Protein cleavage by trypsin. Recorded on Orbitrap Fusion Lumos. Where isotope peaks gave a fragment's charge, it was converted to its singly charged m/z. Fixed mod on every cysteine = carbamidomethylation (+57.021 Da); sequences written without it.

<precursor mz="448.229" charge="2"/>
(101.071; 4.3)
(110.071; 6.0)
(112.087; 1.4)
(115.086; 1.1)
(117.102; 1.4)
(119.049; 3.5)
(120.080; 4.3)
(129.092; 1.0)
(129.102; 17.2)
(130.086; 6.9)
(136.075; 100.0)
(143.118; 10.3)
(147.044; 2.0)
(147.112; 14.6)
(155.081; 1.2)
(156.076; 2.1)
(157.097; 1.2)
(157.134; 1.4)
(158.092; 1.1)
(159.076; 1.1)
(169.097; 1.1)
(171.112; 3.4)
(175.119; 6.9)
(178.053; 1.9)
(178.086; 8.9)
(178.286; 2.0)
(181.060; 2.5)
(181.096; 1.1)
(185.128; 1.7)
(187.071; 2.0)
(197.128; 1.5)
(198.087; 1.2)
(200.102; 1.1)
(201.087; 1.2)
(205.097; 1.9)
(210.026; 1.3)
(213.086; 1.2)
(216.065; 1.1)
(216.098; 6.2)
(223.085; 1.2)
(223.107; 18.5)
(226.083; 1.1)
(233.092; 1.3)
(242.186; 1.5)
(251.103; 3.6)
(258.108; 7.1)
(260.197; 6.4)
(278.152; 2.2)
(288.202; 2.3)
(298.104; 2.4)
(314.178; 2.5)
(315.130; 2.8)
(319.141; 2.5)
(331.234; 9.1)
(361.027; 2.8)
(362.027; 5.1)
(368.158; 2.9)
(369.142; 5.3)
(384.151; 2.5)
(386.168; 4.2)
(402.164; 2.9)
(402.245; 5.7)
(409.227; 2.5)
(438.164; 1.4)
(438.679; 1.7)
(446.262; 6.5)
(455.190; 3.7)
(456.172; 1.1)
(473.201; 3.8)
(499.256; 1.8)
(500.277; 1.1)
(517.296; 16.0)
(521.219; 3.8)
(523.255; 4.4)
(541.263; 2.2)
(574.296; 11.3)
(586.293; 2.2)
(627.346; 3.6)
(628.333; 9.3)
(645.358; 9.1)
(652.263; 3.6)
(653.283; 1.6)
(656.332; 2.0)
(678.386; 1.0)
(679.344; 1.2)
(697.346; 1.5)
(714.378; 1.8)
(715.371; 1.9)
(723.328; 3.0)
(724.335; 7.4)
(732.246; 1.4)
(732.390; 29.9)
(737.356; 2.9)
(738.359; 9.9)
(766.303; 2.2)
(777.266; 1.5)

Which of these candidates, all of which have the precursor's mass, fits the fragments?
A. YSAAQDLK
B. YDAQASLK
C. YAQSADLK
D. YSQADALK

D

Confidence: confident
Peak labels:
m/z 136.075: immonium Y
m/z 732.390: y7
m/z 223.107: a2
m/z 129.102: y1-H2O
m/z 517.296: y5
m/z 147.112: y1
m/z 628.333: y6-NH3
m/z 645.358: y6
m/z 331.234: y3
m/z 258.108: int. ADA
m/z 130.086: y1-NH3
m/z 446.262: y4
m/z 260.197: y2
m/z 216.098: int. SQ
m/z 101.071: immonium Q
m/z 386.168: int. QADA
m/z 627.346: y6-H2O
m/z 251.103: b2
m/z 402.164: int. SQAD
m/z 315.130: int. QAD
m/z 314.178: y6-H2O++
m/z 187.071: int. AD
m/z 714.378: y7-H2O
m/z 185.128: int. AL
m/z 242.186: y2-H2O
m/z 157.134: int. AL-CO
m/z 233.092: b2-H2O
m/z 198.087: int. SQ-H2O
m/z 500.277: y5-NH3
m/z 159.076: int. AD-CO
m/z 200.102: int. QA